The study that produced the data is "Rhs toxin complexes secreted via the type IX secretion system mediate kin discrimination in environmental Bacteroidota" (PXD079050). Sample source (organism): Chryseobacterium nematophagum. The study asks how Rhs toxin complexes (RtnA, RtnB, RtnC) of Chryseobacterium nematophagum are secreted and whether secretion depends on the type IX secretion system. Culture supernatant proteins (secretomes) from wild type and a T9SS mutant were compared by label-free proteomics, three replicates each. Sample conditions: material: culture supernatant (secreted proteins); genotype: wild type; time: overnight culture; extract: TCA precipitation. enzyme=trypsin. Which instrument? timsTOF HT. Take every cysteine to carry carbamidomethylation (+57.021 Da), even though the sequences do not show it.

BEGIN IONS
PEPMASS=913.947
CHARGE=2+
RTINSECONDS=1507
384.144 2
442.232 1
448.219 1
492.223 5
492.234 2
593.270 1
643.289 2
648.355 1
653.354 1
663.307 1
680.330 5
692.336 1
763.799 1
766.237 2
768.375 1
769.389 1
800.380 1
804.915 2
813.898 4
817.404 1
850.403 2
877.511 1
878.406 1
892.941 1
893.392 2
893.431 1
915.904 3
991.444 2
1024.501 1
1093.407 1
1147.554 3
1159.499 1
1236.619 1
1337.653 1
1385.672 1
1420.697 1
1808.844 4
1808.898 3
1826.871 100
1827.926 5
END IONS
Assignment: AELQTHSEPQITTDEK [90%]
Protein: Secretion system C-terminal sorting domain-containing protein (D1632_10725, A0A3M7LDD8) | Residues: 48-63 | Organism: Chryseobacterium nematophagum | Order not fixed by the main ion series: L3-Q4, T5-H6, S7-I11, T13-K16
Assignments: 492.234 is y4 | 593.270 is y5 | 1147.554 is y10 | 1385.672 is y12 | 813.898 is y14 2+ | 878.406 is y15 2+ | 442.232 is b4 | 680.330 is b6 | 817.404 is y7-NH3 | 663.307 is b6-NH3 | 1826.871 is p